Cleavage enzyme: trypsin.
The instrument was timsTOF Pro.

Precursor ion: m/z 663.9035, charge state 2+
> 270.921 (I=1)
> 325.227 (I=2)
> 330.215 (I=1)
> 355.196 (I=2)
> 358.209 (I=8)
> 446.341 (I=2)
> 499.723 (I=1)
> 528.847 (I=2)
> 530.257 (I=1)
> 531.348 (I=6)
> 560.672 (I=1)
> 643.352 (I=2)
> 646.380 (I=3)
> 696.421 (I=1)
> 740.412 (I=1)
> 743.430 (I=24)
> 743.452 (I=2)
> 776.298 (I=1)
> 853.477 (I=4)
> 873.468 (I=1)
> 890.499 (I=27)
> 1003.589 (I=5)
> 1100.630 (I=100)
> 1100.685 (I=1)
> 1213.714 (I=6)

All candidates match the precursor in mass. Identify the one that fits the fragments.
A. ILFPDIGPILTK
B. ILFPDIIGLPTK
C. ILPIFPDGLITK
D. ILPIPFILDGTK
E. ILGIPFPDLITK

It's C: ILPIFPDGLITK. Series b and y, matched ions: 3 for A, 2 for B, 8 for C, 5 for D and 3 for E.

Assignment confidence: 99%
Explained peaks: internal-PIF (358.209), y5 (531.348), y6 (646.380), y7 (743.430), b8 (853.477), y8-NH3 (873.468), y8 (890.499), y9 (1003.589), y10 (1100.630), y11 (1213.714)